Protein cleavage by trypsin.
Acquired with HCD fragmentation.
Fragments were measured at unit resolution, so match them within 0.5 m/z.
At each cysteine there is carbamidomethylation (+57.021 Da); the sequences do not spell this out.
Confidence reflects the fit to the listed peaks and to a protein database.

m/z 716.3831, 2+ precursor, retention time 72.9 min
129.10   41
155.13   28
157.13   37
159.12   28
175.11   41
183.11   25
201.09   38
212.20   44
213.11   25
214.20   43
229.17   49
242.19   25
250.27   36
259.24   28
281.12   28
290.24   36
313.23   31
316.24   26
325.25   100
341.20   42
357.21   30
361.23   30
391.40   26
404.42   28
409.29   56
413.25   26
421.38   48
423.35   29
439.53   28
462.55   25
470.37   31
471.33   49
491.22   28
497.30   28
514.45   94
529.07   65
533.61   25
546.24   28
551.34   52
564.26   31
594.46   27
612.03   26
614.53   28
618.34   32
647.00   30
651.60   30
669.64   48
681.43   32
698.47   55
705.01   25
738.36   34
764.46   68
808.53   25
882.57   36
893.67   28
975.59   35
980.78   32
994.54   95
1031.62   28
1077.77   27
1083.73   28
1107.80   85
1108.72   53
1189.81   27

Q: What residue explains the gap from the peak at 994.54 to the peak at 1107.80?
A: Observed 113.26, residue mass 113.08, matched to leucine or isoleucine (L/I).

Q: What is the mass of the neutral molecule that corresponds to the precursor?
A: That works out to 1430.752 Da: (m/z − 1.00728) × 2.

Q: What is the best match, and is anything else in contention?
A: NPILTENVTGFAR (confident)

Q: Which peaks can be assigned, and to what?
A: y1 at 175.11; y5 at 551.34; y7 at 764.46; y8 at 893.67; y9 at 994.54; y10 at 1107.80; b2 at 212.20; b3 at 325.25; y1-H2O at 157.13; y10 iso1 at 1108.72

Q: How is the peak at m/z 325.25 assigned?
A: mz=325.25; ion=b3; description=the first 3 residues (NPI), charge 1+

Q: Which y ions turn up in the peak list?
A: y1, y5, y7, y8, y9 and y10.

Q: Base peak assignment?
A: Ion b3 is the peak at m/z 325.25: the first 3 residues (NPI), charge 1+.